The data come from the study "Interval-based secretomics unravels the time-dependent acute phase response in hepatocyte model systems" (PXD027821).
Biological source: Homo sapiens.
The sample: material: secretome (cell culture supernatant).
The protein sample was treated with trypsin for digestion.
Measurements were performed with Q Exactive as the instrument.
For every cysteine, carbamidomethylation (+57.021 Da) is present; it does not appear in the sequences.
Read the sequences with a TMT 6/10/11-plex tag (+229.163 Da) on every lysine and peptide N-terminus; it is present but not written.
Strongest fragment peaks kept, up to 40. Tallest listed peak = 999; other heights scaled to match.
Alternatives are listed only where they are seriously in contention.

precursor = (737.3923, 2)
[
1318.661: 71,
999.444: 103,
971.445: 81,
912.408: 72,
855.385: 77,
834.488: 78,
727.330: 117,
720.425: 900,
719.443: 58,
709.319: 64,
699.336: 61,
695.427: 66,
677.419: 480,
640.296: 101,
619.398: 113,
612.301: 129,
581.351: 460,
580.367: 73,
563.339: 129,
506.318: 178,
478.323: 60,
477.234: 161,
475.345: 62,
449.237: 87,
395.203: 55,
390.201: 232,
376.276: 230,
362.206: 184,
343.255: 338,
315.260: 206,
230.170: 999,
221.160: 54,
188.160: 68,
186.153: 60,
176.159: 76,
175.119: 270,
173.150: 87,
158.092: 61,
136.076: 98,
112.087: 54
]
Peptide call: CSYSQGSVK
Confidence: 99%
Lower-ranked matches: n/a
PTMs: only the fixed ones
Chemical formula: C57[13C]8H106N14[15N]2O20S
Precursor error: +0.1 ppm
Intensity explained: 45%
Bond coverage: 8 of 8
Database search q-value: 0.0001
Species: Homo sapiens
Peak identities: tag ion (230.17), b(1) (390.20), y(1) (376.28), a(1) (362.21), b(2) (477.23), a(3) (612.30), b(4) (727.33), y(4) (619.40), b(7) (999.44), b(3) (640.30), Y immonium (136.08), a(2) (449.24), a(7) (971.45), y(6) (834.49), b(5) (855.39), b(6) (912.41), b(4)-H2O (709.32), y(2) (475.35), a(4) (699.34)